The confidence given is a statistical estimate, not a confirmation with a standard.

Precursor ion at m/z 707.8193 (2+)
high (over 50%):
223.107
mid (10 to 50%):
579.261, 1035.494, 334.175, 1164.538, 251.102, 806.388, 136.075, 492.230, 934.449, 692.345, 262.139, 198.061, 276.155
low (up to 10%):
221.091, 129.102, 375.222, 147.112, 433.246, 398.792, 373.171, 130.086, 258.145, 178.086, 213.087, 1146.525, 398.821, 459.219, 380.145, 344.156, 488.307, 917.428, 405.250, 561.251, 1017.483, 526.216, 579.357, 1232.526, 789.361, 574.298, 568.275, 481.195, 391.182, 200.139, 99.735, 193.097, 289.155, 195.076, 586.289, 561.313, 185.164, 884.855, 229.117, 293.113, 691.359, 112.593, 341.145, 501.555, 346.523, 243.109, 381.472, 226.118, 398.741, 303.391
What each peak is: 147.11 y1+ +K; 262.14 y2+ +D; 391.18 y3+ +E; 492.23 y4+ +T; 579.26 y5+ +S; 692.35 y6+ +I; 806.39 y7+ +N; 934.45 y8+ +Q; 1035.49 y9+ +T; 1164.54 y10+ +E; 251.10 b2+ +SY; 380.15 b3+ +E; 481.20 b4+ +T; 129.10 y1-H2O+; 130.09 y1-NH3+; 373.17 y3-H2O+; 561.25 y5-H2O+; 789.36 y7-NH3+; 917.43 y8-NH3+; 1017.48 y9-H2O+; 1146.53 y10-H2O+; 223.11 a2+; 243.11 internal QN; 293.11 internal YE; 344.16 internal TQN; 136.08 imm Y
Suggested sequence: SYETQNISTEDK, high
Share of listed intensity explained: 69%
Cleavages seen: 10 of 11
Protein: SBF2 domain-containing protein (A0A3Q0KMZ7)
Precursor neutral mass: 1413.624 Da
Residues the ladder does not order: S1-Y2

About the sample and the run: Species: Schistosoma mansoni. Sample details: material: esophageal fragment of adult worm; time: adult, 45 days after mouse infection. Protease used: trypsin. MS used: Q Exactive HF.